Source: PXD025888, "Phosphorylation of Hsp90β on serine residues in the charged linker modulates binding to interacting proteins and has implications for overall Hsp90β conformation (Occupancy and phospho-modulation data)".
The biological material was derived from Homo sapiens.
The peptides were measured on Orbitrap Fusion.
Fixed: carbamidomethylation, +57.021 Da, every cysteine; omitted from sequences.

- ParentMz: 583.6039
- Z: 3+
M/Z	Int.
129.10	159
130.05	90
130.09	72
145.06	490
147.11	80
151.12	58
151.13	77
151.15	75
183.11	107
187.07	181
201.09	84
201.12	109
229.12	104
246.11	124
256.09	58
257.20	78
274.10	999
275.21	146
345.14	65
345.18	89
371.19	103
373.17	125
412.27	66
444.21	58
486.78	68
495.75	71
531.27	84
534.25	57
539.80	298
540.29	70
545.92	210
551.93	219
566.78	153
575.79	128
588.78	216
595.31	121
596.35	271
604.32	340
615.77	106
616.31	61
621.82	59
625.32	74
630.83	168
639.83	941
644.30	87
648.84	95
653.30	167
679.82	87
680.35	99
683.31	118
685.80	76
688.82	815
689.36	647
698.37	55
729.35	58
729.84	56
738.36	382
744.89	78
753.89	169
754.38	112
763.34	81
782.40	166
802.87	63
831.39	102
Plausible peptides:
1. SGEVAEGEARS[+79.9663]PSHKK [95%]
PTMs: phosphorylation on S11
Chemical formula: C68H114N23O29P
Mass error: +0.5 ppm
Matched intensity: 75%
Protein match: E3 SUMO-protein ligase CBX4 (CBX4, O00257)
Residues: 281-296
Measured neutral mass: 1747.790 Da
Order not fixed by the main ion series: G7-E8, A9-S11, P12-S13
Identified fragments: 129.10 y1-H2O | 130.09 y1-NH3 | 145.06 b2 | 147.11 y1 | 187.07 int. GE | 201.09 int. AE | 201.12 int. EV-CO | 229.12 int. EV | 246.11 a3 | 256.09 b3-H2O | 257.20 y2-H2O | 274.10 b3 | 275.21 y2 | 345.18 a4 | 373.17 b4 | 412.27 y3 | 444.21 b5 | 495.75 y8++ | 539.80 y10-H3PO4++ | 540.29 y10-H3PO4++ M+1 | 588.78 y10++ | 596.35 y5 | 604.32 y11-H3PO4++ | 639.83 y12-H3PO4++ | 644.30 y11-H2O++ | 653.30 y11++ | 679.82 y12-H2O++ | 688.82 y12++ | 689.36 y13-H3PO4++ | 729.35 y13-H2O++ | 729.84 y13-NH3++ | 738.36 y13++ | 753.89 y14-H3PO4++ | 754.38 y14-H3PO4++ M+1 | 782.40 y15-H3PO4++ | 802.87 y14++ | 831.39 y15++